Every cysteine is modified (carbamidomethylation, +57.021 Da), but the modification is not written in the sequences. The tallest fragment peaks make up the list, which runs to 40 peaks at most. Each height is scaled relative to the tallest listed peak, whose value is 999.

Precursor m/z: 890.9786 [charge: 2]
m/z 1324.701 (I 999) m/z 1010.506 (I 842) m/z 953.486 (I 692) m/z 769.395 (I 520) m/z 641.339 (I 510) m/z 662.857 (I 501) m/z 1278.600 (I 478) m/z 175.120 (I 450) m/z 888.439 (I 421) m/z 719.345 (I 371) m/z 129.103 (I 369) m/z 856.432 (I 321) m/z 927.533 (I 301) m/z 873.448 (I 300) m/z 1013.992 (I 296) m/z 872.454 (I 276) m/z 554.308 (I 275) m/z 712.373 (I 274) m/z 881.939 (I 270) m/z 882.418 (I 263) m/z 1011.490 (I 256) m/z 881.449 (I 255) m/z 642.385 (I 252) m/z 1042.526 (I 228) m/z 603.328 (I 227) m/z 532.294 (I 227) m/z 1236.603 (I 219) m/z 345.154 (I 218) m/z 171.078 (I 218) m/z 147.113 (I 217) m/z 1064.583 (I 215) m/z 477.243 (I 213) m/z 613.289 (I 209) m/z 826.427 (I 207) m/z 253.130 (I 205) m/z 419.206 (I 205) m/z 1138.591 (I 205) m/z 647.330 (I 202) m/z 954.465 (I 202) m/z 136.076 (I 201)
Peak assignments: y1+ +R 175.120, y6+ 642.385, y9+ +GEV 927.533, y10+ +H 1064.583, y12+ +PY 1324.701, y12++ 662.857, b13+ 1236.603, Imm-Y 136.076
Likeliest peptide: AASAGVPYHGEVPVSLAR
Match confidence: high
Modified residues: none | Formula: C79H125N23O24 | Calculated mass: 1779.9268 Da | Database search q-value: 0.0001 | From protein: Spectrin beta chain, non-erythrocytic 2 (SPTBN2, O15020) | Residues: 2263-2280 | Organism: Homo sapiens

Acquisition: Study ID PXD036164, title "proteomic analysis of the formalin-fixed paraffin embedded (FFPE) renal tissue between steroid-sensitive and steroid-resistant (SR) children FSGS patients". Sample species: Homo sapiens. Pediatric focal segmental glomerulosclerosis patients were compared by steroid response to find proteins and pathways linked to steroid resistance. Formalin-fixed paraffin-embedded renal biopsies from steroid-sensitive and steroid-resistant patients were profiled by label-free LC-MS/MS proteomics. The sample: material: kidney biopsy, formalin-fixed paraffin-embedded; clinical group: focal segmental glomerulosclerosis (children). Proteolytic enzyme: trypsin. Mass spectrometer Q Exactive HF, fragmentation HCD.